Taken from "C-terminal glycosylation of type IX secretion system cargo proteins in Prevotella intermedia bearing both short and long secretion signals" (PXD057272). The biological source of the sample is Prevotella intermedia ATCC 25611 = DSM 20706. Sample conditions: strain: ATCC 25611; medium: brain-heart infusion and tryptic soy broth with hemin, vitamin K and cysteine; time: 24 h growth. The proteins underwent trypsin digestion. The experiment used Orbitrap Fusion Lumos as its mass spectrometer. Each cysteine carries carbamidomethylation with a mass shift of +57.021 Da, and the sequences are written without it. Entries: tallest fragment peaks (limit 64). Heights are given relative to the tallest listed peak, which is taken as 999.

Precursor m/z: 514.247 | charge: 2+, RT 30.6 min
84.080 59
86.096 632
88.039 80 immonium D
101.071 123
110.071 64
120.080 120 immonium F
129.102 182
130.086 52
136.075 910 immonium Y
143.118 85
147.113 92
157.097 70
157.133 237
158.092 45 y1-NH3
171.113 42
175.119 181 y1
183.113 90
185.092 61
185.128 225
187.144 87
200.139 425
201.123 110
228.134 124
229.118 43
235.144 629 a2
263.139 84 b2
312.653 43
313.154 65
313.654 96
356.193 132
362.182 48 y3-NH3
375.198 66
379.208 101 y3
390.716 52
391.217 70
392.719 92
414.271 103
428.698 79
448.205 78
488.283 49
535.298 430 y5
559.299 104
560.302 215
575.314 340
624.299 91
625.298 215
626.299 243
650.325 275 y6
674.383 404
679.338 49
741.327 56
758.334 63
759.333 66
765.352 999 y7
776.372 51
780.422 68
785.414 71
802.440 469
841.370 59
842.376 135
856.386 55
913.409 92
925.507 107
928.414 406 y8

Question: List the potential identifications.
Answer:
#1 VYDDGVGFR (prob. 99%)

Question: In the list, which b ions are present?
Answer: b2.

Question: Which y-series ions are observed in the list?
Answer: y1, y3, y5, y6, y7 and y8.

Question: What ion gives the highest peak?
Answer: m/z 765.352 is labelled y7, which refers to the last 7 residues (DDGVGFR), charge 1+.

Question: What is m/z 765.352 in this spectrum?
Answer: The m/z 765.352 peak is y7, meaning the last 7 residues (DDGVGFR), charge 1+.